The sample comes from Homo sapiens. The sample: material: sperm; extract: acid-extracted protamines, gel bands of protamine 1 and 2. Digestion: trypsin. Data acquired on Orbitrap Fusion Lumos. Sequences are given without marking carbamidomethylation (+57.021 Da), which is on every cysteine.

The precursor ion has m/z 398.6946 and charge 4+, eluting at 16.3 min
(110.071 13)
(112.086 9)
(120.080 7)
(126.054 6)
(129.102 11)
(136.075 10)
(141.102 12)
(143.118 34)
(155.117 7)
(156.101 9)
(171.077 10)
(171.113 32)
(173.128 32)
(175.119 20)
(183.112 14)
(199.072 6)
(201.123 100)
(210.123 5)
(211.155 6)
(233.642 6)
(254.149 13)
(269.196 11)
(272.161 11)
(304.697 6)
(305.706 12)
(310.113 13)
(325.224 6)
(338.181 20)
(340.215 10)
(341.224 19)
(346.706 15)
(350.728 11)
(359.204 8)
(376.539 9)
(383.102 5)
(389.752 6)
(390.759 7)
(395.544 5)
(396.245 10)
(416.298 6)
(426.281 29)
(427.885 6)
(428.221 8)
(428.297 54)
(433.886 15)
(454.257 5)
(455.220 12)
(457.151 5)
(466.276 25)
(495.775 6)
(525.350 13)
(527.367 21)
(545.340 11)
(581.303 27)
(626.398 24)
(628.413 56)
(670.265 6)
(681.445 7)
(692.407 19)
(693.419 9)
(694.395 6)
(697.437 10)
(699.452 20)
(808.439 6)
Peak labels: 110.071: imm. H, 112.086: imm. R-NH3, 136.075: imm. Y, 175.119: y1, 201.123: a2, 233.642: y3++, 310.113: int(DGH), 338.181: y2, 454.257: y7++, 455.220: y11+++, 457.151: int(DGHM[Oxidation]), 466.276: y3, 581.303: y4, 694.395: y5, 808.439: y6
What it could be: {"DIDGHM[Oxidation]VNLDKYR": "very strong, 99%"}
Formula: C67H106N20O23S
Theoretical neutral mass: 1590.7460 Da
Error: +2.0 ppm
Matched intensity: 29%
Protein: Phospholipid hydroperoxide glutathione peroxidase GPX4 (GPX4, P36969)
Protein's organism: Homo sapiens
Order not shown by the fragments: D1-I2, D3-M6